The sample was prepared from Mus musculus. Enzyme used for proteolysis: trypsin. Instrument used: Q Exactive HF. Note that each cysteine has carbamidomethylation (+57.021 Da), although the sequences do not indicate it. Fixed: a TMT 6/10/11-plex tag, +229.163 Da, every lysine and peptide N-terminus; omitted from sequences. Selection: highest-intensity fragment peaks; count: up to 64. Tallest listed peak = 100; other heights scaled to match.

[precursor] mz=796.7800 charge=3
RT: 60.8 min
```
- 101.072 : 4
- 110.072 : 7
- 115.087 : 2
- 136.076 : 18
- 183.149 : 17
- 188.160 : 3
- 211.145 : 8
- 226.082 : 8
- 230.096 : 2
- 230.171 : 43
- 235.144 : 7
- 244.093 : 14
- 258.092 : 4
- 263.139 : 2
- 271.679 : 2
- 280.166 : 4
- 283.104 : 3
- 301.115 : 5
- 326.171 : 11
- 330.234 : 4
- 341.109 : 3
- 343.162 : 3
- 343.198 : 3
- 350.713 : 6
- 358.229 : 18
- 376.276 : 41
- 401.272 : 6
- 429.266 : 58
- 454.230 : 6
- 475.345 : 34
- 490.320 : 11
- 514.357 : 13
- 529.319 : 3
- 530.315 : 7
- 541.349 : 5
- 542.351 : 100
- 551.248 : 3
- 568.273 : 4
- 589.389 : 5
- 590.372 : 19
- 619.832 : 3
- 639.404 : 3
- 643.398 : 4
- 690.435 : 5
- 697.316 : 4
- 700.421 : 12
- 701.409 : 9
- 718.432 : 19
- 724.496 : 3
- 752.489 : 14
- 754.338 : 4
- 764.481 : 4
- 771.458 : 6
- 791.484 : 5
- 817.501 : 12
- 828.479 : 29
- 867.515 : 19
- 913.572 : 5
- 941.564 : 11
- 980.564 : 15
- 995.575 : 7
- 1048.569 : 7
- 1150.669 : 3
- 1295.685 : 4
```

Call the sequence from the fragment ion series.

For the precursor at m/z 796.7800 in charge state 3+, the neutral mass is 2387.318 Da.

y series, read from the C-terminus, beginning at water plus a proton (19.018):
y1 376.276: +357.258 = K(+229.16)
y2 475.345: +99.069 = V
y3 590.372: +115.027 = D
y4 718.432: +128.060 = Q
y5 817.501: +99.069 = V
y6 980.564: +163.063 = Y
y8 1150.669: +170.105 = a mass that would fit A + V, or G + L/I
MH+ - last y ion: 1237.66 = an unassigned stretch

b-ion ladder, read starting at the N-terminus, from a single proton (1.007):
b1 358.229: +357.222 = Q with the terminal +229.16
b2 429.266: +71.037 = A
b3 542.351: +113.085 = L/I
b4 639.404: +97.053 = P
b5 752.489: +113.085 = L/I
b6 867.515: +115.026 = D
b7 995.575: +128.060 = Q
b ion 1295.685: +300.110 = a mass that would fit H + Y, or N + W

From b 995.575, y 1150.669 and the neutral mass: 243.09 = a mass that would fit D + Q, or E + N, or G + W
From b 1295.685, y 1150.669 and the neutral mass: 57.02 = G
From b 1295.685, y 980.564 and the neutral mass: 113.08 = L/I

Partial sequence: QALPLDQ[gap 243.09]GLYVQDVK. Read L as L or I.

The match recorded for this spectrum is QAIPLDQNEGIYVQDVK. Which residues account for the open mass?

243.09: NE, 243.086 by calculation
The peptide's calculated mass is 2387.310 Da.

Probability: 99%
Marked peaks: 376.28 (y1), 475.35 (y2), 590.37 (y3), 718.43 (y4), 817.50 (y5), 980.56 (y6), 1150.67 (y8), 358.23 (b1), 429.27 (b2), 542.35 (b3), 639.40 (b4), 752.49 (b5), 867.52 (b6), 995.58 (b7), 1295.69 (b10), 700.42 (y4-H2O), 701.41 (y4-NH3), 350.71 (y4-H2O^2+), 330.23 (a1), 401.27 (a2), 514.36 (a3), 724.50 (a5), 183.15 (int. IP-CO), 211.15 (int. IP), 235.14 (int. YV-CO), 244.09 (int. DQ), 263.14 (int. YV), 283.10 (int. NEG-H2O), 301.12 (int. NEG), 326.17 (int. PLD), 343.16 (int. VQD), 454.23 (int. PLDQ), 568.27 (int. PLDQN), 697.32 (int. PLDQNE), 101.07 (Imm-Q), 136.08 (Imm-Y), 230.17 (whole tag)
Probable second peptide in the scan: QATLGAGLPISTPCTTVNK, charge 3, m/z 796.45; its peaks: 490.32 (y2), 530.32 (b3), 589.39 (y3), 643.40 (b4), 690.44 (y4), 771.46 (b6), 791.48 (y5), 828.48 (b7), 941.56 (b8), 1048.57 (y7)